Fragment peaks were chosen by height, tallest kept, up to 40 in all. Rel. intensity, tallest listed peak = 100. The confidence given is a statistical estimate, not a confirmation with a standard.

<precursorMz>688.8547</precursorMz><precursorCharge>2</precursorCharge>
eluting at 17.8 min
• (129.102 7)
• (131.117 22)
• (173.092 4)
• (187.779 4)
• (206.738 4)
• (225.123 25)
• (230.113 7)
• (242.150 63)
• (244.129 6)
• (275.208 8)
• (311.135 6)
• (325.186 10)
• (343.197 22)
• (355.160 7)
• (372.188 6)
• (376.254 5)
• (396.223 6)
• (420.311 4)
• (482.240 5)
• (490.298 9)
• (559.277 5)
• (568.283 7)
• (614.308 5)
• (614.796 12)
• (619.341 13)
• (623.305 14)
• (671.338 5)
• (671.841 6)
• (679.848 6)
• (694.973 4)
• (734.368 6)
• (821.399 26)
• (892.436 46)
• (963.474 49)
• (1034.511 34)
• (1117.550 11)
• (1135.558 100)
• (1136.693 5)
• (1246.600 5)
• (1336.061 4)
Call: IQTAAASDENTKK (high, 99%)
Precursor mass error: +0.4 ppm
Protein match: Cysteine--tRNA ligase (cysS, A0A2M8TNZ4)
Residues: 353-365
Protein's organism: Prevotella intermedia
Precursor neutral mass: 1375.695 Da
Stretches of unproven order: I1-Q2
Peak annotations: 1135.558 y11, 242.150 b2, 963.474 y9, 892.436 y8, 1034.511 y10, 821.399 y7, 225.123 b2-NH3, 343.197 b3, 623.305 y12-H2O²⁺, 619.341 y5, 1117.550 y11-H2O, 325.186 b3-H2O, 490.298 y4, 275.208 y2, 568.283 y11²⁺, 129.102 y1-H2O, 230.113 internal-QT, 396.223 b4-H2O, 734.368 y6, 679.848 precursor-H2O²⁺, 372.188 internal-QTAA, 244.129 internal-TAA, 1246.600 y12-NH3, 559.277 y11-H2O²⁺, 482.240 y9²⁺, 376.254 y3, 173.092 internal-TA

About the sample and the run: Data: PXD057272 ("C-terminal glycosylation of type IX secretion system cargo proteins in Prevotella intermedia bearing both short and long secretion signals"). The origin of the sample is Prevotella intermedia ATCC 25611 = DSM 20706. Proteolysis was carried out with trypsin. Data were collected on Orbitrap Fusion Lumos.